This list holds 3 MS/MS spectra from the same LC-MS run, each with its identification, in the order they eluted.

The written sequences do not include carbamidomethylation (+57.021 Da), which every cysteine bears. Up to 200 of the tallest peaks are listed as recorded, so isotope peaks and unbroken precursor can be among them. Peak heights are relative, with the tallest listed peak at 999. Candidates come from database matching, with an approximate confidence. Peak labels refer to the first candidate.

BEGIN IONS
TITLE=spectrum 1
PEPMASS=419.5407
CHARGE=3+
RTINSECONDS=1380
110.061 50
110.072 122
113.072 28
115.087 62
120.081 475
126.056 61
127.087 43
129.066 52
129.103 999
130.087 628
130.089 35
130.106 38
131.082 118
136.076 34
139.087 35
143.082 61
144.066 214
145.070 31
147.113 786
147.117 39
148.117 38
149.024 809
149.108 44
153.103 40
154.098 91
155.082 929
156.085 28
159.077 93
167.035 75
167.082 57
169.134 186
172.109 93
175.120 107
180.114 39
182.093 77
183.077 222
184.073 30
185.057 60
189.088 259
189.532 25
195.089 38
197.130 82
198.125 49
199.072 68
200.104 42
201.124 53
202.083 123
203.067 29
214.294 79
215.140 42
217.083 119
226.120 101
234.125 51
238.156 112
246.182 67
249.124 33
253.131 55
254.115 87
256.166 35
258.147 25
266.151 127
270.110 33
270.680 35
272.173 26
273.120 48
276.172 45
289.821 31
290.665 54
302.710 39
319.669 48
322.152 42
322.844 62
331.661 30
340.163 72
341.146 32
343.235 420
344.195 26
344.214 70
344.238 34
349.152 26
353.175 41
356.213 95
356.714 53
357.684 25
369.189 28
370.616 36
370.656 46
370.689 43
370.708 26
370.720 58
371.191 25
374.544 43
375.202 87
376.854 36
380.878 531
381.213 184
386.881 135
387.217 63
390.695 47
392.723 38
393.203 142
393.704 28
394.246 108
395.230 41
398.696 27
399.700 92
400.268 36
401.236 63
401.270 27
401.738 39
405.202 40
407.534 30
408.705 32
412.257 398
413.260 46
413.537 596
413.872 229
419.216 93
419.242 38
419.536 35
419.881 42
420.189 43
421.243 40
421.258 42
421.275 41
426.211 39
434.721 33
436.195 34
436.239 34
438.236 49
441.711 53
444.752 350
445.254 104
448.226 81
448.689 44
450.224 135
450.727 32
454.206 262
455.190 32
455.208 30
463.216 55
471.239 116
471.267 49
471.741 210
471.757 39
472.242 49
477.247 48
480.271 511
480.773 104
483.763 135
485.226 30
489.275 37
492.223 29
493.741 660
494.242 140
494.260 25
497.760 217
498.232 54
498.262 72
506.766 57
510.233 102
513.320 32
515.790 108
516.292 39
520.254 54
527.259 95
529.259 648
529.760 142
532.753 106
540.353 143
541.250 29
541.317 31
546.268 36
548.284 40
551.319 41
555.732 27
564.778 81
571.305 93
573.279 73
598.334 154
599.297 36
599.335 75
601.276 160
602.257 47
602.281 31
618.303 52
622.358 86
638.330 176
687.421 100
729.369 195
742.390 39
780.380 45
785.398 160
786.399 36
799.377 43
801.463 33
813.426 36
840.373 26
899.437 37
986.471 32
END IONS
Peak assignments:
| m/z | ion |
|---|---|
| 147.113 | y1 +K |
| 477.247 | y5 |
| 899.437 | y8 +KIT(ph) |
| 450.224 | y8++ |
| 986.471 | y9 +S |
| 493.741 | y9++ |
| 529.259 | y10++ +A |
| 353.175 | y10+++ |
| 564.778 | y11++ +A |
| 376.854 | y11+++ |
| 129.066 | b2 +AG |
| 200.104 | b3 +A |
| 129.103 | y1-H2O |
| 130.087 | y1-NH3 |
| 201.124 | y2-NH3 |
| 801.463 | y8-H3PO4 |
| 401.236 | y8-H3PO4++ |
| 441.711 | y8-NH3++ |
| 444.752 | y9-H3PO4++ |
| 485.226 | y9-NH3++ |
| 480.271 | y10-H3PO4++ |
| 520.254 | y10-H2O++ |
| 515.790 | y11-H3PO4++ |
| 182.093 | b3-H2O |
| 253.131 | b4-H2O |
| 340.163 | b5-H2O |
| 471.239 | b11-H3PO4++ |
| 506.766 | b12-H3PO4++ |
| 172.109 | a3 |
| 386.881 | precursor-H3PO4+++ |
| 413.537 | precursor-H2O+++ |
| 510.233 | internal SKIT(ph) |
| 130.106 | y1-H2O isotope |
| 148.117 | y1 isotope |
| 387.217 | precursor-H3PO4+++ isotope |
| 401.738 | y8-H3PO4++ isotope |
| 413.872 | precursor-H2O+++ isotope |
| 445.254 | y9-H3PO4++ isotope |
| 450.727 | y8++ isotope |
| 480.773 | y10-H3PO4++ isotope |
| 494.242 | y9++ isotope |
| 516.292 | y11-H3PO4++ isotope |
| 529.760 | y10++ isotope |
Likeliest peptide: AGAASKIT(ph)GAMAK
Probability correct: 0.98
PTMs: phosphorylation on T8; Chemical formula: C49H90N15O19PS; Error: +0.6 ppm; Share of listed intensity explained: 36%; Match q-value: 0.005

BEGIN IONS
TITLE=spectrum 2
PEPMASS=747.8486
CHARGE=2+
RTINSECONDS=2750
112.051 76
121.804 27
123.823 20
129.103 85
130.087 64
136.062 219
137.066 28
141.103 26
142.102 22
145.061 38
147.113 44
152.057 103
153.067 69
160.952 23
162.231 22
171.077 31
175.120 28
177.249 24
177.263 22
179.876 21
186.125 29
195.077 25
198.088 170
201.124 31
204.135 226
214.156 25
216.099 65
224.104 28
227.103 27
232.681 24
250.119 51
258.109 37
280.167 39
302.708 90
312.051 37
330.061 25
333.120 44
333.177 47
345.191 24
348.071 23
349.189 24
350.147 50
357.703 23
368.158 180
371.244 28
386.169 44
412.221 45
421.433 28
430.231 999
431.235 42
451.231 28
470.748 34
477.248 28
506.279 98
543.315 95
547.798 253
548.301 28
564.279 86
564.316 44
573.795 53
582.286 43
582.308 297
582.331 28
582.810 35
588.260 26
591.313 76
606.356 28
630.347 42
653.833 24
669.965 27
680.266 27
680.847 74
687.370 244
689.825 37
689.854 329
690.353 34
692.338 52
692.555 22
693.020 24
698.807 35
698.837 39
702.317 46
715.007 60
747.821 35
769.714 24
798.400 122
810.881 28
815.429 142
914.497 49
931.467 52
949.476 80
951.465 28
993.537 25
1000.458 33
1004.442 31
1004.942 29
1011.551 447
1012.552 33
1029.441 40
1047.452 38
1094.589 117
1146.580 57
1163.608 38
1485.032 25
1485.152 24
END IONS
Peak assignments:
| m/z | ion |
|---|---|
| 147.113 | y1 +K |
| 204.135 | y2 +G |
| 333.177 | y3 +E |
| 430.231 | y4 +P |
| 543.315 | y5 +I |
| 630.347 | y6 +S |
| 687.370 | y7 +G |
| 815.429 | y8 +Q |
| 914.497 | y9 +V |
| 1011.551 | y10 +P |
| 506.279 | y10++ |
| 145.061 | b2 +GS |
| 216.099 | b3 +A |
| 680.266 | b7 |
| 129.103 | y1-H2O |
| 130.087 | y1-NH3 |
| 186.125 | y2-H2O |
| 412.221 | y4-H2O |
| 798.400 | y8-NH3 |
| 993.537 | y10-H2O |
| 1094.589 | y11-H3PO4 |
| 547.798 | y11-H3PO4++ |
| 591.313 | y12-H3PO4++ |
| 198.088 | b3-H2O |
| 386.169 | b5-H3PO4 |
| 582.286 | b7-H3PO4 |
| 1047.452 | b11-H2O |
| 201.124 | internal SI |
| 227.103 | internal PE |
| 431.235 | y4 isotope |
| 548.301 | y11-H3PO4++ isotope |
| 1012.552 | y10 isotope |
Likeliest peptide: GSAST(ph)PVQGSIPEGK
Probability correct: 0.98
PTMs: phosphorylation on T5; Chemical formula: C59H100N17O26P; Error: +4.2 ppm; Share of listed intensity explained: 52%

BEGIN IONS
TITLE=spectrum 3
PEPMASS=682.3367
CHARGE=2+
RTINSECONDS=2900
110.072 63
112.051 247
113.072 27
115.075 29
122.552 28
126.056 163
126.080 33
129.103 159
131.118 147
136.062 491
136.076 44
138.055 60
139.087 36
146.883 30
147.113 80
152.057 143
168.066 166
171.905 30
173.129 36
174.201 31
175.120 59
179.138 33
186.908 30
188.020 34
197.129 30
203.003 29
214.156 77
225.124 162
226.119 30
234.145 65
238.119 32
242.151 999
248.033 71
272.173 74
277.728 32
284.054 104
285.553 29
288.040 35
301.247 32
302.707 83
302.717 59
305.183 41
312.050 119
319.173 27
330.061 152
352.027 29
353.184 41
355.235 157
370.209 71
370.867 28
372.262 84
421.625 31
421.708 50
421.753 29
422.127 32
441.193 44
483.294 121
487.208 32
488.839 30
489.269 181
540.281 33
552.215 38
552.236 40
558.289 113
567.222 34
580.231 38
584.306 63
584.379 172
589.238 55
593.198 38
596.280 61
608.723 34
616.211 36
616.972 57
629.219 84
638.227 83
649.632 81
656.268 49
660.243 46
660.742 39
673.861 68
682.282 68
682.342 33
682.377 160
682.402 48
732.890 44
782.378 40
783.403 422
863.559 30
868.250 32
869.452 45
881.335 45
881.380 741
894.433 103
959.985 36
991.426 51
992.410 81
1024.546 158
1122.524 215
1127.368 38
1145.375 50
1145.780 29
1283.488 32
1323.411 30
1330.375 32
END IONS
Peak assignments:
| m/z | ion |
|---|---|
| 147.113 | y1 +K |
| 234.145 | y2 +S |
| 305.183 | y3 +A |
| 489.269 | y5 +PS |
| 656.268 | y6 +S(ph) |
| 881.380 | y8 +PQ |
| 441.193 | y8++ |
| 1122.524 | y10 +LQ |
| 242.151 | b2 +IQ |
| 355.235 | b3 +L |
| 483.294 | b4 +Q |
| 129.103 | y1-H2O |
| 558.289 | y6-H3PO4 |
| 783.403 | y8-H3PO4 |
| 991.426 | y9-H2O |
| 992.410 | y9-NH3 |
| 1024.546 | y10-H3PO4 |
| 225.124 | b2-NH3 |
| 214.156 | a2 |
| 682.342 | precursor++ |
| 226.119 | internal QP |
| 370.209 | internal QLQ |
Likeliest peptide: IQLQPQS(ph)PSASK
Probability correct: 0.99
PTMs: phosphorylation on S7; Chemical formula: C55H95N16O22P; Error: +3.2 ppm; Share of listed intensity explained: 44%; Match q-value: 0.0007

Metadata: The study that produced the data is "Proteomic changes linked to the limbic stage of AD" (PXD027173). Sample organism: Homo sapiens. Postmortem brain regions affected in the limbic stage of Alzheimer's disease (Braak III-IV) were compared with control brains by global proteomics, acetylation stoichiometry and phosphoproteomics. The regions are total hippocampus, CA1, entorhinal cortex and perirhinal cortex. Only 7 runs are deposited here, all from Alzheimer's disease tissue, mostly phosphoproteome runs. The digestion used trypsin. Mass spectrometer: Q Exactive HF. Fragmentation method: HCD.